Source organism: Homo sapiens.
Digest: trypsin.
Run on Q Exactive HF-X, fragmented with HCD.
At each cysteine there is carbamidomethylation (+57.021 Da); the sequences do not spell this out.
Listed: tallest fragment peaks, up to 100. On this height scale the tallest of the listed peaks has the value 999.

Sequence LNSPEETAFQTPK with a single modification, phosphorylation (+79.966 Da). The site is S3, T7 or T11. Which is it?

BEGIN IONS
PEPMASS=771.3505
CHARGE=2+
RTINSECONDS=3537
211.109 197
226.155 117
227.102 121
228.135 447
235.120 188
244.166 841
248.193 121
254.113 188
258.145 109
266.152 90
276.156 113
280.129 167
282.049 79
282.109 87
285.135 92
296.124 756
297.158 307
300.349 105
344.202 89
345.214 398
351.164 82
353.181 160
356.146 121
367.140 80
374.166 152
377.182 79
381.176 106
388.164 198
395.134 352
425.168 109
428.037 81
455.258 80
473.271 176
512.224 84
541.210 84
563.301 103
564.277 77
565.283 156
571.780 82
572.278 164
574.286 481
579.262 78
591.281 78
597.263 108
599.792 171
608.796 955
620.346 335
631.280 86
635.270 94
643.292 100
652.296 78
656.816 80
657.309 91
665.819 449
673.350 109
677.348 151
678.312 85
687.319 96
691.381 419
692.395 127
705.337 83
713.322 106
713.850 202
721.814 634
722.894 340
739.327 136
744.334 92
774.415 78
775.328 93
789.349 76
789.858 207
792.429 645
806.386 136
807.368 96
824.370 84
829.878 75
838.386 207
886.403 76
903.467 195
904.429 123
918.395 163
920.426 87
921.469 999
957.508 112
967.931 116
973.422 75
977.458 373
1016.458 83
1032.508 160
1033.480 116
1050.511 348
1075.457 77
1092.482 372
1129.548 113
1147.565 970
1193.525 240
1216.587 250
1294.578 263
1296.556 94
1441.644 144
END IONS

S3 fits y(7) at 792.429, y(8) at 921.469 and y(10) at 1147.565; the alternative, T7, fails to. A fit to y(7) at 792.429, y(8) at 921.469 and y(10) at 1147.565 is obtained with S3 and not with T11. S3 is the modified position, so the peptide reads LNS(+79.97)PEETAFQTPK.

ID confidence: very strong, 99%
What each peak is: 211.109 b(2)-NH3, 226.155 y(2)-H2O, 227.102 internal-PE, 228.135 b(2), 244.166 y(2), 282.049 internal-NS(+79.97), 297.158 b(3)-H3PO4, 345.214 y(3), 356.146 internal-PEE, 367.140 a(3), 377.182 internal-FQT, 395.134 b(3), 455.258 y(4)-H2O, 473.271 y(4), 565.283 y(10)-H2O^2, 574.286 y(10)^2, 608.796 y(11)-H3PO4^2, 620.346 y(5), 652.296 b(6)-H3PO4, 665.819 y(12)-H3PO4^2, 691.381 y(6), 774.415 y(7)-H2O, 792.429 y(7), 903.467 y(8)-H2O, 921.469 y(8), 1032.508 y(9)-H2O, 1033.480 y(9)-NH3, 1050.511 y(9), 1129.548 y(10)-H2O, 1147.565 y(10), 1216.587 y(11)-H3PO4, 1296.556 y(11)-H2O